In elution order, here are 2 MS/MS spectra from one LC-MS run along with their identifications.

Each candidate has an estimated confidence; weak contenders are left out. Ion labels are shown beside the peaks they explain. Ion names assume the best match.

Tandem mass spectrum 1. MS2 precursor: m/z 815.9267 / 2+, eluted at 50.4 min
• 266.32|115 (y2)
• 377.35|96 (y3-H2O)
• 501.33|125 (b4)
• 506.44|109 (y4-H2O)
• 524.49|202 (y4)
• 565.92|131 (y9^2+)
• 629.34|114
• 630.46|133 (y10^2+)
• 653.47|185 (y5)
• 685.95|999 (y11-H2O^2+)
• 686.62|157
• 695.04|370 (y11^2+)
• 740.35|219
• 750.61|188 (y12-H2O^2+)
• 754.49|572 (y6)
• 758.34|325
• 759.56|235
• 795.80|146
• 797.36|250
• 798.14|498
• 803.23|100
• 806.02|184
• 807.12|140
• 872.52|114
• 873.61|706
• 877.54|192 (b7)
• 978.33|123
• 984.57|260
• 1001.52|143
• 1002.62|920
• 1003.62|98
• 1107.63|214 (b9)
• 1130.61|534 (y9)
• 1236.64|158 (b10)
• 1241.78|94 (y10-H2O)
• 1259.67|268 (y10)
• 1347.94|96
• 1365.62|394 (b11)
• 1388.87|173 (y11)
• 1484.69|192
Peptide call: IEEEK[+6.0201]ELTEEELK[+6.0201]
Estimated probability: 98%
Elemental formula: C57[13C]12H115N15O29 | Error: +0.0 ppm | Intensity explained: 51% | Cleavages seen: 8 of 12 | Protein: Ubiquitin carboxyl-terminal hydrolase RPN11 (RPN11, P43588) | Measured neutral mass: 1629.839 Da | Order taken from the database: I1-E2, K5-L7, L12-K13

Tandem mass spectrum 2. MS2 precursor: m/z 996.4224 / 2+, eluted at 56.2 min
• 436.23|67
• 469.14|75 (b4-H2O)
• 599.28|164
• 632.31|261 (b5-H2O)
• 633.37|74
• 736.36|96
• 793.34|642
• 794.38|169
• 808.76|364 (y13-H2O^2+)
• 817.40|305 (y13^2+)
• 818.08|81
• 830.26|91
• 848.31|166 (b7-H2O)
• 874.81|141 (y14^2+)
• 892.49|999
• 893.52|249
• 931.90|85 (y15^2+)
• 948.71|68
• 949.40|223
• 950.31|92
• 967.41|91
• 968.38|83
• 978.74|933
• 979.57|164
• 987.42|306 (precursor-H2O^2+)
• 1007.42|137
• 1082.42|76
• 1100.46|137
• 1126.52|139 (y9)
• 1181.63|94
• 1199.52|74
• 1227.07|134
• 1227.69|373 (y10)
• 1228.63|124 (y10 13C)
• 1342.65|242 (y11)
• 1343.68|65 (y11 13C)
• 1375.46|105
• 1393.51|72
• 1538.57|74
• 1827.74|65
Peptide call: ENDQYDTLDVGHYC[+57.0215]EK[+6.0201]
Estimated probability: 90%
Elemental formula: C77[13C]6H120N22O33S | Error: -0.4 ppm | Intensity explained: 33% | Cleavages seen: 6 of 15 | Protein: Clathrin heavy chain (CHC1, P22137) | Measured neutral mass: 1990.830 Da | Order taken from the database: Q4-Y5, L8-K16

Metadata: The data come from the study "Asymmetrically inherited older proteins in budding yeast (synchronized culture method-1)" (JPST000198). Sample origin: Saccharomyces cerevisiae. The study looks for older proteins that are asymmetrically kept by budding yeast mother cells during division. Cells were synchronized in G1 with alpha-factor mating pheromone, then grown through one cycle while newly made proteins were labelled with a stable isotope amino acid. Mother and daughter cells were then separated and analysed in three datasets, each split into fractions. Recorded for this sample: material: mother cells; treatment: alpha-factor synchronization; time: one cell cycle after G1 release; fraction: fraction 2. Enzymatic digestion was performed using trypsin. Analysis was carried out on LTQ Orbitrap. MS2 resolution: low (0.5 m/z tolerance).